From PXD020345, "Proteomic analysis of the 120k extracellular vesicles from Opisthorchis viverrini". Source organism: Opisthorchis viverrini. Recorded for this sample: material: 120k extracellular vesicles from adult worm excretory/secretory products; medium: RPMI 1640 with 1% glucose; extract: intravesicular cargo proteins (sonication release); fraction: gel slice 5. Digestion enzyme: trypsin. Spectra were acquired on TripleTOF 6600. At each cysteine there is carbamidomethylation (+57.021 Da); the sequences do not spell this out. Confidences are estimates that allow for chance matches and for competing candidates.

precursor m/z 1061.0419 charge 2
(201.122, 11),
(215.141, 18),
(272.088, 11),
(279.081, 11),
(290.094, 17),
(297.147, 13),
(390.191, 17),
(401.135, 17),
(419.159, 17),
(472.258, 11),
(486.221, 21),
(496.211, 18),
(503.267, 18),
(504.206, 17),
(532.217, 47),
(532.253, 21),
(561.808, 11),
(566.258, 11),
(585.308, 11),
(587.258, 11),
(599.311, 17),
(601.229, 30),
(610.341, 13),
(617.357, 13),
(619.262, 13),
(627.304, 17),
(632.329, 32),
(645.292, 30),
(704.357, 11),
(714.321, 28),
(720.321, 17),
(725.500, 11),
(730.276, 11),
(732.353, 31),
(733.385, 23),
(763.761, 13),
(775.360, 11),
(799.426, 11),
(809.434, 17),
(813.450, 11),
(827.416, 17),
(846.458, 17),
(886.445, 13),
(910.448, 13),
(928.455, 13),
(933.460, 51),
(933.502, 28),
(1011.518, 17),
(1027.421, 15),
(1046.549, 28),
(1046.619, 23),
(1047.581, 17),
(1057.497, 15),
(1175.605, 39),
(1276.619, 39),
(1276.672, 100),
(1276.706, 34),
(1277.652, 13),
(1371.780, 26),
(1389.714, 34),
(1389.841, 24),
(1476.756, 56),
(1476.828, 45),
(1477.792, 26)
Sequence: SSDELLSLTELSLTELQDK
Chance of being right: 0.99
Other contenders: none in contention
Molecular formula: C90H153N21O37; Monoisotopic mass: 2120.0736 Da; Precursor error: -2.1 ppm; Matched intensity: 48%; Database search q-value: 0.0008; Protein match: Amidase (X801_01504, A0A1S8X833); Protein's organism: Opisthorchis viverrini; Order not shown by the fragments: S1-D3, E4-L5, Q17-K19
Matched peaks:
(201.122, 11) = int. LS,
(215.141, 18) = ?,
(272.088, 11) = b3-H2O,
(279.081, 11) = ?,
(290.094, 17) = b3,
(297.147, 13) = ?,
(390.191, 17) = y3,
(401.135, 17) = b4-H2O,
(419.159, 17) = ?,
(472.258, 11) = ?,
(486.221, 21) = ?,
(496.211, 18) = ?,
(503.267, 18) = y4,
(504.206, 17) = ?,
(532.217, 47) = b5,
(532.253, 21) = ?,
(561.808, 11) = ?,
(566.258, 11) = ?,
(585.308, 11) = ?,
(587.258, 11) = ?,
(599.311, 17) = ?,
(601.229, 30) = ?,
(610.341, 13) = ?,
(617.357, 13) = ?,
(619.262, 13) = ?,
(627.304, 17) = b6-H2O,
(632.329, 32) = y5,
(645.292, 30) = b6,
(704.357, 11) = ?,
(714.321, 28) = b7-H2O,
(720.321, 17) = ?,
(725.500, 11) = ?,
(730.276, 11) = ?,
(732.353, 31) = b7,
(733.385, 23) = y6,
(763.761, 13) = ?,
(775.360, 11) = ?,
(799.426, 11) = ?,
(809.434, 17) = ?,
(813.450, 11) = ?,
(827.416, 17) = b8-H2O,
(846.458, 17) = y7,
(886.445, 13) = ?,
(910.448, 13) = ?,
(928.455, 13) = b9-H2O,
(933.460, 51) = ?,
(933.502, 28) = y8,
(1011.518, 17) = ?,
(1027.421, 15) = ?,
(1046.549, 28) = y9,
(1046.619, 23) = ?,
(1047.581, 17) = ?,
(1057.497, 15) = b10-H2O,
(1175.605, 39) = y10,
(1276.619, 39) = ?,
(1276.672, 100) = y11,
(1276.706, 34) = ?,
(1277.652, 13) = ?,
(1371.780, 26) = y12-H2O,
(1389.714, 34) = y12,
(1389.841, 24) = ?,
(1476.756, 56) = y13,
(1476.828, 45) = ?,
(1477.792, 26) = ?